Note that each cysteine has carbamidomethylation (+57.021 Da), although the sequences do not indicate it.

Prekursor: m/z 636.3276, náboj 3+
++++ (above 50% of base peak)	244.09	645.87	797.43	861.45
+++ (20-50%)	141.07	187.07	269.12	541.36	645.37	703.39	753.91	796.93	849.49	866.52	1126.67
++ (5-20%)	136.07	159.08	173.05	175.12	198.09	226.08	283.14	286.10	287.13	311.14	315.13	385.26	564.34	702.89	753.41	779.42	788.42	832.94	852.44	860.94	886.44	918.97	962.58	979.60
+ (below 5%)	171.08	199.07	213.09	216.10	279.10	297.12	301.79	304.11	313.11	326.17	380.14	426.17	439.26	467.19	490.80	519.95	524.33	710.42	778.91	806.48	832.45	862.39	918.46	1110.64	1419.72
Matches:
- ADGASTDYFLPLDRPLR (0.99)
Modified residues: none | Formula: C85H131N23O27 | Theoretical neutral mass: 1905.9585 Da | Precursor error: +1.3 ppm | Share of listed intensity explained: 50% | Cleavages seen: 13 of 16 | Protein: Pro-apoptotic serine protease NMA111 (SMACR_12614, A0A8S8ZTL7) | Species: Sordaria macrospora
Assigned peaks: b3 at 244.09; y4 at 541.36; y10++ at 645.37; y7 at 866.52; b2 at 187.07; y7-NH3 at 849.49; y13++ at 796.93; y9 at 1126.67; a2 at 159.08; y11++ at 702.89; y8 at 979.60; y1 at 175.12; y3 at 385.26; a4 at 287.13; y15++ at 860.94; y12++ at 753.41; y13-NH3++ at 788.42; YF internal at 311.14; y8-NH3 at 962.58; DG internal at 173.05; imm. Y at 136.07; b3-H2O at 226.08; y15-NH3++ at 852.44; b4 at 315.13; STD-H2O internal at 286.10; YF-CO internal at 283.14; b4-H2O at 297.12; PLD internal at 326.17; a3 at 216.10; DY internal at 279.10; STD internal at 304.11; y14++ at 832.45; y16++ at 918.46; DYF internal at 426.17; y4-NH3 at 524.33; LPLD internal at 439.26; TDY internal at 380.14

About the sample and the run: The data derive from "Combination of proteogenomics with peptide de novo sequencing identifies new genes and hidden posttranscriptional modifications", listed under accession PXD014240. The origin of the sample is Sordaria macrospora. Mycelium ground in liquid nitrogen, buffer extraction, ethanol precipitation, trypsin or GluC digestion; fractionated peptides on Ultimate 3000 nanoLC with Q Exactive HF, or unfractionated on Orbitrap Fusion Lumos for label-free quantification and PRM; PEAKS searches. The sample: strain: R19027 (wild type); genotype: wild type; genome: PRJNA391581; material: mycelium; time: 7 days; medium: BMM liquid medium; method: trypsin digestion, pH 8. The protease here was trypsin.